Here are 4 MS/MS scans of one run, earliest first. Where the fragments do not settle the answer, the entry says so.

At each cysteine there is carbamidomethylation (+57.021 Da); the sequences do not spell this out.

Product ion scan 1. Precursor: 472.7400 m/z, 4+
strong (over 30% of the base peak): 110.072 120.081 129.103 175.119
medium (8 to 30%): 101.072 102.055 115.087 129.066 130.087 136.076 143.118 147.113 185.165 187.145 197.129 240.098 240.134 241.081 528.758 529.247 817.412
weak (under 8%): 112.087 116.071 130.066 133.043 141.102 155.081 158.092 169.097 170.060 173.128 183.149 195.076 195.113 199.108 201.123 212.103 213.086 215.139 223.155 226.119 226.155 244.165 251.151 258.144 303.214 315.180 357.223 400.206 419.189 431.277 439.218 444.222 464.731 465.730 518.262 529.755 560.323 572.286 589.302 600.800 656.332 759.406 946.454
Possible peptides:
* KWEQQLQEEQEQKR isolated at M+1, probability 90%
Elemental formula: C80H127N25O28
Calculated mass: 1885.9282 Da
Protein: LIM domain only protein 7 (LMO7, Q8WWI1)
Peak annotations: 101.072: immonium Q, 102.055: immonium E, 112.087: immonium R-NH3, 158.092: b2^2+, 175.119: y1, 303.214: y2, 315.180: b2, 400.206: y6-H2O^2+, 431.277: y3, 439.218: y10^3+, 444.222: b3, 464.731: y7-H2O^2+, 528.758: y8-H2O^2+, 529.247: y8-NH3^2+, 560.323: y4, 572.286: b4, 817.412: y6, 946.454: y7

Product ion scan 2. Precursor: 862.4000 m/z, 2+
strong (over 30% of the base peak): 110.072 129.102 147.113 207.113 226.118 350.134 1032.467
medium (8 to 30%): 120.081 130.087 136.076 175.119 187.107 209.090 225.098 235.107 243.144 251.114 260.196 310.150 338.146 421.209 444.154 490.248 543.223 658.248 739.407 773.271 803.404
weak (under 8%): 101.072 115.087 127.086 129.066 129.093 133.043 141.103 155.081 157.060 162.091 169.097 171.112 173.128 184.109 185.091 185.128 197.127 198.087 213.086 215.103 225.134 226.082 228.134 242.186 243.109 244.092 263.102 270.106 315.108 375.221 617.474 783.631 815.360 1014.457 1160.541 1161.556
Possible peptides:
* SFDVN(deam)KPGCEVDDLK, probability 80%
* SFDVNKPGCEVDDLK isolated at M+1, probability 20%
A deamidated peptide is hard to tell from a heavier isotope of the unmodified one.
Peak annotations (first sequence): 120.081: immonium F, 129.102: y1-H2O, 130.087: y1-NH3, 133.043: immonium C(cam), 147.113: y1, 207.113: a2, 235.107: b2, 242.186: y2-H2O, 260.196: y2, 350.134: b3, 375.221: y3, 444.154: internal-PGCE, 490.248: y4, 543.223: internal-PGCEV, 658.248: internal-PGCEVD, 1014.457: y9-H2O, 1032.467: y9, 1160.541: y10

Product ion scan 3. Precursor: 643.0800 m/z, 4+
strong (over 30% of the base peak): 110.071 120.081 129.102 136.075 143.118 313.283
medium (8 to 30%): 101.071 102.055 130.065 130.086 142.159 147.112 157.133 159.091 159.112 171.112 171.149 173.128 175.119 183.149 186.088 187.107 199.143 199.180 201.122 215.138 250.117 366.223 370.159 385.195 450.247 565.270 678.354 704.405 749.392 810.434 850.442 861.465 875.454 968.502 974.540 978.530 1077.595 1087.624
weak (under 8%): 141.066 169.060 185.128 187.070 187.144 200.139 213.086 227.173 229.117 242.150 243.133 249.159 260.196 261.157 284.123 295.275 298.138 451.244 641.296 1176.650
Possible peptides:
* AVANYDSVEEGEKVVKTALDAFGR isolated at M+1, probability 90%
Elemental formula: C112H178N30O39
Calculated mass: 2567.2867 Da
Protein: Peroxisomal multifunctional enzyme type 2 (HSD17B4, P51659)
Peak annotations: 102.055: immonium E, 120.081: immonium F, 136.075: immonium Y, 143.118: a2, 171.112: b2, 175.119: y1, 242.150: b3, 450.247: y4, 565.270: y5, 678.354: y6, 749.392: y7, 810.434: y15^2+, 850.442: y8, 978.530: y9, 1077.595: y10, 1176.650: y11

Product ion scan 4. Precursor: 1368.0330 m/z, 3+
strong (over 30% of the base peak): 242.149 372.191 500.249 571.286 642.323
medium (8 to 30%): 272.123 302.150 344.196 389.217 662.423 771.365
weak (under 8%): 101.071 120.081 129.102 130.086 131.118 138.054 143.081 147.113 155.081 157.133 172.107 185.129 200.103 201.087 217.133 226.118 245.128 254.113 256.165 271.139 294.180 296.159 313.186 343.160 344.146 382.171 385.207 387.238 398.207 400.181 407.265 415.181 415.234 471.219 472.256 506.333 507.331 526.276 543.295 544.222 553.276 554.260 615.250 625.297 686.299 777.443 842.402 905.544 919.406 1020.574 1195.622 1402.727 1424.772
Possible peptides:
* (pyro)-QFLQAAEAIDDIPFGITSNSDVFSKYQLDKDGVVLFK, probability 90%
Elemental formula: C189H285N43O59
Calculated mass: 4101.0623 Da
Protein: Protein disulfide-isomerase (P4HB, P07237)
Peak annotations: 101.071: immonium Q, 120.081: immonium F, 129.102: y1-H2O, 130.086: y1-NH3, 143.081: internal-AA, 147.113: y1, 157.133: internal-AI-CO, 172.107: internal-QA-CO, 185.129: internal-AI, 200.103: internal-QA, 201.087: internal-AE, 217.133: internal-PF-CO, 242.149: internal-LQ, 245.128: internal-PF, 254.113: internal-AAE-H2O, 256.165: internal-GVV, 271.139: internal-QAA, 272.123: internal-AAE, 294.180: y2, 302.150: internal-PFG, 313.186: internal-LQA, 343.160: internal-AAEA, 344.146: internal-IDD, 344.196: a3, 372.191: b3, 385.207: internal-AEAI, 389.217: internal-FLQ, 400.181: internal-QAAE, 407.265: y3, 415.181: internal-AIDD, 415.234: internal-IPFG, 472.256: a4, 500.249: b4, 506.333: y4, 543.295: a5, 553.276: b5-H2O, 554.260: b5-NH3, 571.286: b5, 625.297: b6-NH3, 642.323: b6, 662.423: y6, 771.365: b7, 777.443: y7, 842.402: b8, 905.544: y8, 1020.574: y9, 1195.622: y21^2+, 1402.727: y25^2+, 1424.772: y12

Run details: The sample analysed here came from Homo sapiens. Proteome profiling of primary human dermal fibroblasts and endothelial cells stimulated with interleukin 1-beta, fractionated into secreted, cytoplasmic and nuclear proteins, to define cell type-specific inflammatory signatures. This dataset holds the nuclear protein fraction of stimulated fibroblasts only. Experimental condition: material: fibroblast cells; treatment: interleukin 1-beta; extract: nuclear protein fraction; method: data-dependent LC-MS/MS, Q Exactive, label-free. Proteins were cut into peptides with trypsin. Peptide fragmentation: HCD.